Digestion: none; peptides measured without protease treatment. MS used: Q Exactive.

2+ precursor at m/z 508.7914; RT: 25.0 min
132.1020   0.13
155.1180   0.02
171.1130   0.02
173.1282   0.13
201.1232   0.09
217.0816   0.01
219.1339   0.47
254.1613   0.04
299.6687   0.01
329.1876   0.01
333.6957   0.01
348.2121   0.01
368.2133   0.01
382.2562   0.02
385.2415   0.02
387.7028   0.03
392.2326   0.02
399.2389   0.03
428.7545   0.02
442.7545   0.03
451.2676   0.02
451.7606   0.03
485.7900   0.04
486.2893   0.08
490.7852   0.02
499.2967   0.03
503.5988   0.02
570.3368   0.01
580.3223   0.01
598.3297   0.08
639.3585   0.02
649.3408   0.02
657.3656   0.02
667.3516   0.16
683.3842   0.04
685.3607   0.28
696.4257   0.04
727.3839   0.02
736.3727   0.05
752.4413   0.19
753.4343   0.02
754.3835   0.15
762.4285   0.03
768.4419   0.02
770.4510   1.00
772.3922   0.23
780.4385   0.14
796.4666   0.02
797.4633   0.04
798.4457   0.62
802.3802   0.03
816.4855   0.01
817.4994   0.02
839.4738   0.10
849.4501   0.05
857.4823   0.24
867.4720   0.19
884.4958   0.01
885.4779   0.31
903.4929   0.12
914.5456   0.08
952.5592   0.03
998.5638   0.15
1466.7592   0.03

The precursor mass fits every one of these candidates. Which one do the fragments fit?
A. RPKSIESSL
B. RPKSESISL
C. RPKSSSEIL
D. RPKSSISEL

The answer is B.

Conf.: 99%
Fragment matches: 132.1020: y1 | 201.1232: y2-H2O | 217.0816: internal-SE | 219.1339: y2 | 254.1613: b2 | 299.6687: b5^2+ | 382.2562: b3 | 570.3368: a5 | 580.3223: b5-H2O | 598.3297: b5 | 657.3656: a6 | 667.3516: b6-H2O | 685.3607: b6 | 770.4510: a7 | 780.4385: b7-H2O | 798.4457: b7 | 857.4823: a8 | 867.4720: b8-H2O | 885.4779: b8